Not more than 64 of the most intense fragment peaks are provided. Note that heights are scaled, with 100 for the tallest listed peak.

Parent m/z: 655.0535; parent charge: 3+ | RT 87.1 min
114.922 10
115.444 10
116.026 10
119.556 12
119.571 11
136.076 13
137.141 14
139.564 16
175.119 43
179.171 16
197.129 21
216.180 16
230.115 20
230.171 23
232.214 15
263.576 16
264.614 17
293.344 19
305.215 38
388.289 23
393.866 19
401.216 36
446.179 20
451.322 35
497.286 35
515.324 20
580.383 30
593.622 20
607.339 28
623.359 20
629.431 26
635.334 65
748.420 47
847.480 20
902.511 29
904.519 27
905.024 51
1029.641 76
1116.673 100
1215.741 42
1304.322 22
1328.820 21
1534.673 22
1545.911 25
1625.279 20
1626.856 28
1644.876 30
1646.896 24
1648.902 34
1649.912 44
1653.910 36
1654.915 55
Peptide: [TMTpro]-NSELVSPVK[TMTpro]PER (confidence 99%)
Modified residues: a TMTpro tag on the N-terminus and a TMTpro tag on K9
Elemental formula: C74[13C]14H149N19[15N]4O26
Monoisotopic mass: 1962.1395 Da
Mass error: -0.4 ppm
Backbone bonds with an ion: 6 of 11
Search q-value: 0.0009
Protein match: G protein-regulated inducer of neurite outgrowth 1 (Gprin1, Q3UNH4)
Precursor neutral mass: 1962.139 Da
Residues the ladder does not order: N1-E3, P7-K9, P10-E11
Fragment assignments:
114.922 10 n/a
115.444 10 n/a
116.026 10 n/a
119.556 12 n/a
119.571 11 n/a
136.076 13 n/a
137.141 14 n/a
139.564 16 n/a
175.119 43 y(1)
179.171 16 n/a
197.129 21 n/a
216.180 16 n/a
230.115 20 n/a
230.171 23 n/a
232.214 15 n/a
263.576 16 n/a
264.614 17 n/a
293.344 19 n/a
305.215 38 intact tag
388.289 23 n/a
393.866 19 n/a
401.216 36 y(3)
446.179 20 n/a
451.322 35 n/a
497.286 35 n/a
515.324 20 y(6)^2
580.383 30 n/a
593.622 20 n/a
607.339 28 a(3)
623.359 20 n/a
629.431 26 internal-PVK[TMTpro]
635.334 65 b(3)
748.420 47 b(4)
847.480 20 b(5)
902.511 29 n/a
904.519 27 n/a
905.024 51 n/a
1029.641 76 y(6)
1116.673 100 y(7)
1215.741 42 y(8)
1304.322 22 n/a
1328.820 21 y(9)
1534.673 22 n/a
1545.911 25 b(9)-NH3
1625.279 20 n/a
1626.856 28 n/a
1644.876 30 n/a
1646.896 24 n/a
1648.902 34 n/a
1649.912 44 n/a
1653.910 36 n/a
1654.915 55 n/a

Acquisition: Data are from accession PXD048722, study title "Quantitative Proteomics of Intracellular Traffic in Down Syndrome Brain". Organism: Mus musculus. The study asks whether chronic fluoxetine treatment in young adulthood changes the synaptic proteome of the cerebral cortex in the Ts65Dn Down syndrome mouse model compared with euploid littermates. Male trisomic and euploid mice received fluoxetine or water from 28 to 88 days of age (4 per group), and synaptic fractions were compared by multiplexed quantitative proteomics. The sample: strain: Ts65Dn x B6C3F1 offspring; material: cerebral cortex synaptic fraction; extract: Triton-insoluble synaptic fraction. The sample was digested using trypsin. Spectra from Orbitrap Fusion.